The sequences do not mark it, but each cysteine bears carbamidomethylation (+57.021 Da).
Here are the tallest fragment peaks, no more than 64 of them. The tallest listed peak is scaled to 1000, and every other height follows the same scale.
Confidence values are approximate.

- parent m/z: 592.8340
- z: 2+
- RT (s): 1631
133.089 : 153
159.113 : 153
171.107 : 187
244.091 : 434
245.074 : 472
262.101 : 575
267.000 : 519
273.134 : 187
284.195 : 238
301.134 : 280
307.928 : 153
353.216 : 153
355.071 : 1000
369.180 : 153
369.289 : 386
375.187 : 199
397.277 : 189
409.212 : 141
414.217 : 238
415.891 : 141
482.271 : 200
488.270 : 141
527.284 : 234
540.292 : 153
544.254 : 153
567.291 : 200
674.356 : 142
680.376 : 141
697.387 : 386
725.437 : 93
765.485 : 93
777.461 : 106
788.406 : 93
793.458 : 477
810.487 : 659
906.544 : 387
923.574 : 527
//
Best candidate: IGLINWLIQD 99%
PTMs: none
Calculated monoisotopic mass: 1183.6601 Da
Matched intensity: 63%
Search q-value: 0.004
Residues the ladder does not order: I1-G2, Q9-D10
Fragment matches:
b2: 171.107
y2-H2O: 244.091
y2-NH3: 245.074
y2: 262.101
internal NW-CO: 273.134
b3: 284.195
internal NW: 301.134
a4: 369.289
y3: 375.187
b4: 397.277
internal INW: 414.217
y4: 488.270
y5: 674.356
b6-NH3: 680.376
b6: 697.387
y6: 788.406
b7-NH3: 793.458
b7: 810.487
b8-NH3: 906.544
b8: 923.574

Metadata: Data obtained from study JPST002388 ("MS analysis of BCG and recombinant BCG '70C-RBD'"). The study checks expression of a recombinant fusion protein (MPB70 C-terminal region with the SARS-CoV-2 spike receptor-binding domain) in Mycobacterium bovis BCG. Culture filtrate and cell lysate of parental BCG and recombinant BCG 70C-RBD were separated by SDS-PAGE, and bands near 40 and 60 kDa were analysed by LC-MS/MS. Conditions of this sample: organism: Mycobacterium bovis BCG; medium: Sauton medium; extract: SDS-PAGE gel band, in-gel trypsin digest. The proteins had been digested by trypsin. Tandem mass spectra were obtained on TripleTOF 5600.